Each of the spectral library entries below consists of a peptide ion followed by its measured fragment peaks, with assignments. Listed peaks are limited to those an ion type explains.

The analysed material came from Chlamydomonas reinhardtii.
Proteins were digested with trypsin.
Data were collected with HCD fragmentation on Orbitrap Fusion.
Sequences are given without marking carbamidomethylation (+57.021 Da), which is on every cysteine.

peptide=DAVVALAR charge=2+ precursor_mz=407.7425
157.13 = 46 (internal AL-CO)
158.09 = 31 (y1-NH3)
159.08 = 368 (a2)
171.11 = 43 (internal AV)
171.15 = 167 (internal VV-CO)
175.12 = 259 (y1)
185.13 = 36 (internal AL)
187.07 = 277 (b2)
199.14 = 29 (internal VV)
229.13 = 75 (y2-NH3)
246.16 = 55 (y2)
284.20 = 37 (internal VAL)
286.14 = 184 (b3)
342.21 = 40 (y3-NH3)
359.24 = 156 (y3)
385.21 = 31 (b4)
413.25 = 37 (y4-NH3)
430.28 = 566 (y4)
529.35 = 999 (y5)
628.41 = 238 (y6)
Confidence: 0.99

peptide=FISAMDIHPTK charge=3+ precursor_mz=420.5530
104.05 = 89 (M immonium)
110.07 = 222 (H immonium)
120.08 = 999 (F immonium)
129.10 = 233 (y1-H2O)
130.09 = 73 (y1-NH3)
147.11 = 98 (y1)
233.16 = 874 (a2)
261.16 = 76 (b2)
298.18 = 103 (y5^2)
327.20 = 70 (y3-H2O)
345.21 = 506 (y3)
366.18 = 121 (internal DIH)
464.26 = 131 (y4-H2O)
497.22 = 98 (internal MDIH)
500.25 = 109 (y9^2)
595.36 = 148 (y5)
710.38 = 274 (y6)
841.42 = 316 (y7)
999.49 = 103 (y9)
Confidence: 0.99